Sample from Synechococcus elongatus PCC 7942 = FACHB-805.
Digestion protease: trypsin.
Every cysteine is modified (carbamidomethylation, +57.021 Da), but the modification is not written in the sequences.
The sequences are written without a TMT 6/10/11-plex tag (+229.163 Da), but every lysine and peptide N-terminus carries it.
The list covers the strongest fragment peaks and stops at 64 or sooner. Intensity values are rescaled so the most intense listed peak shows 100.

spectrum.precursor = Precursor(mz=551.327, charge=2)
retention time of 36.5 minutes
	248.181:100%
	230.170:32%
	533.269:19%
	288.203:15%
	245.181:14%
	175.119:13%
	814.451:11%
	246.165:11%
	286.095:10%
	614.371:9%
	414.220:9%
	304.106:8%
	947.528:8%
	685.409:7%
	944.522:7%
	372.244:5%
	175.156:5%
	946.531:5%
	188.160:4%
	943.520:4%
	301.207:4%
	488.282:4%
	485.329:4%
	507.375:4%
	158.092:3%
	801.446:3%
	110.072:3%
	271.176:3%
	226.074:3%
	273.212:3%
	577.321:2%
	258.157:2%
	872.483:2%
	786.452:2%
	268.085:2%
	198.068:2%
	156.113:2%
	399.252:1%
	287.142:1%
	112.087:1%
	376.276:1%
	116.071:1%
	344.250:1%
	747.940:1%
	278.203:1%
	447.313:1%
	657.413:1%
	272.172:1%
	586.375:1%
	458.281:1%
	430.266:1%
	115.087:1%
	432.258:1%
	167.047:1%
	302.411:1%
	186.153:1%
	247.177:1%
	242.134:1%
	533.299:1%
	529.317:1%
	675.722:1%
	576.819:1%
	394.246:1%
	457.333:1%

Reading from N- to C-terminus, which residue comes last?
Arginine, written R.

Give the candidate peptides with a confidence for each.
AAIEAEIR
Assignment confidence: very high

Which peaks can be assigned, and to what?
112.087 [imm R-NH3], 158.092 [y1-NH3], 175.119 [y1], 230.170 [intact tag], 271.176 [y2-NH3], 273.212 [a1], 288.203 [y2], 301.207 [b1], 344.250 [a2], 372.244 [b2], 457.333 [a3], 485.329 [b3], 488.282 [y4], 586.375 [a4], 614.371 [b4], 657.413 [a5], 685.409 [b5], 786.452 [a6], 801.446 [y7], 814.451 [b6]

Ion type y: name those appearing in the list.
y1, y2, y4 and y7.

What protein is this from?
ATP synthase subunit b (atpF, Q31RF3), residues 53 to 60.

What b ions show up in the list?
b1, b2, b3, b4, b5 and b6.